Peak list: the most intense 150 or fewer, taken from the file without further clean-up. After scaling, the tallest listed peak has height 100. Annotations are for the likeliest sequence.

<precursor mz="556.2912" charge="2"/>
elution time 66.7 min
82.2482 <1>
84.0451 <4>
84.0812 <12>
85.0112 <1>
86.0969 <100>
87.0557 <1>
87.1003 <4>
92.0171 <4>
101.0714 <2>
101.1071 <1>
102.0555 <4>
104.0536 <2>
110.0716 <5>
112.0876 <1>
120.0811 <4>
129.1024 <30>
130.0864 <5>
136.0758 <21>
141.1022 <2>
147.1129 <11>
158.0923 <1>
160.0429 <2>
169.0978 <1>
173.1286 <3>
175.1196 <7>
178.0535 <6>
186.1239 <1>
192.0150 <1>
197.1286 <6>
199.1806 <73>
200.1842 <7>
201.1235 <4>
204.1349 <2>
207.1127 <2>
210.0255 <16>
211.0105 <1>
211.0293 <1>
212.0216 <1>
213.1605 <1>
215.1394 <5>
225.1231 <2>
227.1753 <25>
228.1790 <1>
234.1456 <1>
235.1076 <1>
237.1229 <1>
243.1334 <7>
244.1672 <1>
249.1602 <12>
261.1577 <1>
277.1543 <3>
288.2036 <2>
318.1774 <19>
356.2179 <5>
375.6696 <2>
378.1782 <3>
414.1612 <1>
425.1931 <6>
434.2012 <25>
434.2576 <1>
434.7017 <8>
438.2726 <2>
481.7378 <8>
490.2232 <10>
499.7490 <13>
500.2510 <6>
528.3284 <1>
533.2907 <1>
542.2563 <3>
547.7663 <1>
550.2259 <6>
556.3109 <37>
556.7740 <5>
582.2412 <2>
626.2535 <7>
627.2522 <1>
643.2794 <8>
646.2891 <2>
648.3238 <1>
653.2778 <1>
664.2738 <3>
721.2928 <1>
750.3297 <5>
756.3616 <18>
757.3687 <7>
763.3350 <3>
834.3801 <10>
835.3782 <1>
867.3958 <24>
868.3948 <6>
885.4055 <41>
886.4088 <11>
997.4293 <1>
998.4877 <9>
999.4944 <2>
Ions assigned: [(147.1129, "y1 +K"), (204.1349, "y2 +G"), (261.1577, "y3 +G"), (318.1774, "y4 +G"), (490.2232, "y6 +GD"), (643.2794, "y7 +H[+15.9949]"), (756.3616, "y8 +L"), (885.4055, "y9 +E"), (998.4877, "y10 +L"), (499.7490, "y10²⁺"), (227.1753, "b2 +LL"), (356.2179, "b3 +E"), (129.1024, "y1-H2O"), (130.0864, "y1-NH3"), (186.1239, "y2-H2O"), (626.2535, "y7-NH3"), (867.3958, "y9-H2O"), (434.2012, "y9-H2O²⁺"), (199.1806, "a2"), (215.1394, "LE-CO internal"), (225.1231, "LE-H2O internal"), (243.1334, "LE internal"), (84.0451, "immonium E-H2O"), (84.0812, "immonium K-NH3"), (86.0969, "immonium L/I"), (101.1071, "immonium K"), (102.0555, "immonium E"), (110.0716, "immonium H"), (87.1003, "immonium L/I+i"), (200.1842, "a2+i"), (228.1790, "b2+i"), (434.7017, "y9-H2O²⁺+i"), (500.2510, "y10²⁺+i"), (627.2522, "y7-NH3+i"), (757.3687, "y8+i"), (868.3948, "y9-H2O+i"), (886.4088, "y9+i"), (999.4944, "y10+i")]
Putative peptide: LLELH[+15.9949]GDGGGK [fairly high, 90%]
Precursor mass error: +0.8 ppm; Explained intensity: 70%; Protein match: Small ribosomal subunit protein eS1 (RpS3A, P55830); Position in protein: 231-241; Measured neutral mass: 1110.568 Da; Residues the ladder does not order: G6-D7

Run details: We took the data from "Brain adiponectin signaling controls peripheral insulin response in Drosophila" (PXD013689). The sample was taken from Drosophila melanogaster. Co-immunoprecipitation mass spectrometry was used to find endogenous interactors of the Drosophila adiponectin receptor (AdipoR). Myc-tagged AdipoR was pulled down with anti-Myc beads from larvae that express it ubiquitously. Wild-type larvae and larvae expressing an unrelated Myc-tagged seven-pass membrane protein (Smo-myc) served as negative controls, and co-expression with human adiponectin served as a positive control, each in triplicate. Protein digestion was performed with trypsin. Spectra from Q Exactive.